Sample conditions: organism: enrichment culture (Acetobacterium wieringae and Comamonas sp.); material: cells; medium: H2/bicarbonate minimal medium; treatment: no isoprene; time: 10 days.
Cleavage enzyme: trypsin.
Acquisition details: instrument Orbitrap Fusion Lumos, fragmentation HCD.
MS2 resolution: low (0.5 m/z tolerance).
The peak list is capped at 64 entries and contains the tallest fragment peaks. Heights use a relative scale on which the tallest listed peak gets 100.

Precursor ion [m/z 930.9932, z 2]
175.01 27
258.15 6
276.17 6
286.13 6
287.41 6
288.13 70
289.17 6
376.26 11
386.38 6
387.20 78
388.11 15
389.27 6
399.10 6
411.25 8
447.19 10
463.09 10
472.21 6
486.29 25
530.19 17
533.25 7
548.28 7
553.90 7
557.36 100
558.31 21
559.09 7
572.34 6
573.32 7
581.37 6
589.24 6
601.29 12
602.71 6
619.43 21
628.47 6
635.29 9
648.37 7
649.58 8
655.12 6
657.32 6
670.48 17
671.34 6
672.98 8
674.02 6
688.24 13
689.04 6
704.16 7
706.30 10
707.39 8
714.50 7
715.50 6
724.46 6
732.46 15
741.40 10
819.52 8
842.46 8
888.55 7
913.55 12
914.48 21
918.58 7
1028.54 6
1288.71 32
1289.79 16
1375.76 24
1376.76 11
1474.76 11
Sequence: (+43.01)-MIVVSPYDATAIPAIEK
Estimated probability: 90%
Alternatives: n/a
Molecular formula: C84H137N19O26S | Explained intensity: 61% | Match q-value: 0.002 | Order not fixed by the main ion series: P6-Y7, A11-I12, P13-A14, E16-K17
Fragment ions:
175.01 27 b1
258.15 6 y2-H2O
276.17 6 y2
286.13 6 n/a
287.41 6 n/a
288.13 70 b2
289.17 6 n/a
376.26 11 n/a
386.38 6 n/a
387.20 78 b3
388.11 15 b3 isotope
389.27 6 y3
399.10 6 n/a
411.25 8 n/a
447.19 10 n/a
463.09 10 n/a
472.21 6 n/a
486.29 25 b4
530.19 17 n/a
533.25 7 n/a
548.28 7 n/a
553.90 7 n/a
557.36 100 y5
558.31 21 y5 isotope
559.09 7 n/a
572.34 6 n/a
573.32 7 b5
581.37 6 n/a
589.24 6 n/a
601.29 12 n/a
602.71 6 n/a
619.43 21 n/a
628.47 6 n/a
635.29 9 n/a
648.37 7 n/a
649.58 8 n/a
655.12 6 n/a
657.32 6 n/a
670.48 17 y6 or b6
671.34 6 n/a
672.98 8 n/a
674.02 6 n/a
688.24 13 y13(2+)
689.04 6 n/a
704.16 7 n/a
706.30 10 n/a
707.39 8 n/a
714.50 7 n/a
715.50 6 n/a
724.46 6 y7-NH3
732.46 15 n/a
741.40 10 y7
819.52 8 n/a
842.46 8 y8
888.55 7 n/a
913.55 12 y9
914.48 21 n/a
918.58 7 n/a
1028.54 6 y10
1288.71 32 y12
1289.79 16 y12 isotope
1375.76 24 y13
1376.76 11 y13 isotope
1474.76 11 y14